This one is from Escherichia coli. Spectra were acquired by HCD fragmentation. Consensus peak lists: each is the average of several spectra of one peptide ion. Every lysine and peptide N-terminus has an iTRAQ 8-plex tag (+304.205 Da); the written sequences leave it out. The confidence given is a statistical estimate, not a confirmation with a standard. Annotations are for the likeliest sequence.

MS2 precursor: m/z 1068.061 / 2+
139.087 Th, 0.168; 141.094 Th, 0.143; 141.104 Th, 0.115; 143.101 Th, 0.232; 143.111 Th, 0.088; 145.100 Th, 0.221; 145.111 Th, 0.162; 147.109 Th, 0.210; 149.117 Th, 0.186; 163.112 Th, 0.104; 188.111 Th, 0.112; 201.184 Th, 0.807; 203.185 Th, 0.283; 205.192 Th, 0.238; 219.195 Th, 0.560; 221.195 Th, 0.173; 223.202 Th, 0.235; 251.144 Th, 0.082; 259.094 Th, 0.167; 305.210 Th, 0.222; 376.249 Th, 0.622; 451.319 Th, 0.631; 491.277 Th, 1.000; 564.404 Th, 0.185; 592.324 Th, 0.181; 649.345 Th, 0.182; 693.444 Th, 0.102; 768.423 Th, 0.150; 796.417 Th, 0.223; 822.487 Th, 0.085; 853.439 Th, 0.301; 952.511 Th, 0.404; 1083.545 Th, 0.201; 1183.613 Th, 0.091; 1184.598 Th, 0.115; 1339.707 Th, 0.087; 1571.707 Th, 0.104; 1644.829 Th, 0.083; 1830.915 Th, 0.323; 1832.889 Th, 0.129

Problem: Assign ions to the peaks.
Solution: b2 = 491.28, y1 = 451.32, b1 = 376.25, b7 = 952.51, b6 = 853.44, b5 = 796.42, intact tag = 305.21, b8 = 1083.55, y2 = 564.40, b4 = 649.35, b3 = 592.32, internal EE = 259.09, a5 = 768.42, b9 = 1184.60, b12 = 1571.71, y3 = 693.44, y7 = 1183.61, y9 = 1339.71, y4 = 822.49, y12 = 1644.83

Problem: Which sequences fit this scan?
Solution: {"ADTGFGVMTEEELK": 0.99}

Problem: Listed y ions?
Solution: y1, y2, y3, y4, y7, y9 and y12.

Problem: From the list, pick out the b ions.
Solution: b1, b2, b3, b4, b5, b6, b7, b8, b9 and b12.

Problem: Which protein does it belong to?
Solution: Bifunctional protein HldE (hldE, P76658), residues 316 to 329.

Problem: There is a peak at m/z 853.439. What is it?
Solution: m/z 853.439 is assigned as b6, that is, the first 6 residues (ADTGFG), charge 1+.